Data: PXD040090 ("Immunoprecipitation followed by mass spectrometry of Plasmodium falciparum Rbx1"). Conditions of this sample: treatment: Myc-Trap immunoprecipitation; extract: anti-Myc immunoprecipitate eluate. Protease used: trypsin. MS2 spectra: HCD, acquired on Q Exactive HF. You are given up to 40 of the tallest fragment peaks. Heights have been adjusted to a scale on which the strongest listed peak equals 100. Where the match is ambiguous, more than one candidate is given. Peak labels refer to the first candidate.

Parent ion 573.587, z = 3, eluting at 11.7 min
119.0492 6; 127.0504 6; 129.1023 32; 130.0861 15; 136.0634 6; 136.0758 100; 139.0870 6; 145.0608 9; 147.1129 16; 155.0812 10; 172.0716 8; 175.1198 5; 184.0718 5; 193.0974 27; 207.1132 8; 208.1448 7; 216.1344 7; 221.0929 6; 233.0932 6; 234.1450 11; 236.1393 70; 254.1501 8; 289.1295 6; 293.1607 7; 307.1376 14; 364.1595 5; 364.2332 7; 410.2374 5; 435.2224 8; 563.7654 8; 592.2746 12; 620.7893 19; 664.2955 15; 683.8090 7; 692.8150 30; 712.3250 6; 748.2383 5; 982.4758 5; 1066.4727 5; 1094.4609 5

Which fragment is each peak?
147.1129 [y1 +K] | 234.1450 [y2 +S] | 712.3250 [y8] | 982.4758 [y11 +GGR] | 563.7654 [y13^2 +GS] | 592.2746 [y14^2 +G] | 620.7893 [y15^2 +G] | 664.2955 [y16^2 +S] | 692.8150 [y17^2 +G] | 172.0716 [b3 +GGG] | 129.1023 [y1-18] | 130.0861 [y1-17] | 216.1344 [y2-18] | 683.8090 [y17-18^2] | 127.0504 [internal GS-18] | 145.0608 [internal GS] | 193.0974 [internal GY-28] | 221.0929 [internal GY] | 136.0758 [immonium Y]

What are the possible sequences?
GGGYGSGGGSGGRYGSGGGSK
Confidence in the match: 99%

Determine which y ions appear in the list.
y1, y2, y8, y11, y13, y14, y15, y16 and y17.